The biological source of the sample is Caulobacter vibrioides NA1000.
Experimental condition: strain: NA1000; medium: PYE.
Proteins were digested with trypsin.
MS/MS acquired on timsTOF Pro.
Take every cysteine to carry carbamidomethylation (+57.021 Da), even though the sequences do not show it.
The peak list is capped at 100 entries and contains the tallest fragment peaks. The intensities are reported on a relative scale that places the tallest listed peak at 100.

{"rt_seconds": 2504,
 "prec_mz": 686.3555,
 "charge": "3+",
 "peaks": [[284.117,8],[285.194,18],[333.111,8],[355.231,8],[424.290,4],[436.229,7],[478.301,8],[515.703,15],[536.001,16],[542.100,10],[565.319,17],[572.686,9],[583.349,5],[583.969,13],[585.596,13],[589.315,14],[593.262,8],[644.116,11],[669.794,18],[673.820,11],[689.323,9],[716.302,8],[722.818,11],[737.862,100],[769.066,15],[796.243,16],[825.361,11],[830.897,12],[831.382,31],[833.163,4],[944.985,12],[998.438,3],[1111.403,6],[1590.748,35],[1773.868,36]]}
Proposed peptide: GLILADPPALVGDHEGPEEK (75%)
Explained peaks:
- y7, 825.361
- y13²⁺, 689.323
- y14²⁺, 737.862
- y16²⁺, 830.897
- y17, 1773.868
- b6, 583.349
- PPALV internal, 478.301